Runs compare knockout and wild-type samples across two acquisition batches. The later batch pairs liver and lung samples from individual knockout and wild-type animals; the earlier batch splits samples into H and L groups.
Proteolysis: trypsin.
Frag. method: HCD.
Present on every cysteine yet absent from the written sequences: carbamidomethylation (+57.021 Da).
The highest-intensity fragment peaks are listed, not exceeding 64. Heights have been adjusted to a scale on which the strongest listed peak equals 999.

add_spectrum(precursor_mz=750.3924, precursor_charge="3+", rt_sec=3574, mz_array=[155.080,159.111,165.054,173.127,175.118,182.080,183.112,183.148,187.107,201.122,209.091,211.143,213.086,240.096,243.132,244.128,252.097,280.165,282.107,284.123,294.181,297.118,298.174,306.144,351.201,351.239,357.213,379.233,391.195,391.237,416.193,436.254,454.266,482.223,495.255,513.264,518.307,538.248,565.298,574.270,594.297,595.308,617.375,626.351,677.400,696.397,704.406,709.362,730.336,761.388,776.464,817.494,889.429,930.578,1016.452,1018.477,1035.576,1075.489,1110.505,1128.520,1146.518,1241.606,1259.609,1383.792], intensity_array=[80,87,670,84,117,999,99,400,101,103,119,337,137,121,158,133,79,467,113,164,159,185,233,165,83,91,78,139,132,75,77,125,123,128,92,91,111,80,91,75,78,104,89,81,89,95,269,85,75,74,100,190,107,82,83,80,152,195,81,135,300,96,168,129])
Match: LPDSVTFEEGALIEPLSVGIY (probable, 90%)
PTMs: none
Calculated mass: 2248.1515 Da
Error: +1.7 ppm
Measured neutral mass: 2248.155 Da
Assigned peaks: y1 182.080, b2 211.143, b8 889.429, b9 1018.477, b10 1075.489, b11 1146.518, b12 1259.609, b6-H2O 595.308, b11-H2O 1128.520, b12-H2O 1241.606, a2 183.148, a3 298.174, internal-SVG 244.128, internal-LSVG 357.213, internal-PLSVG 454.266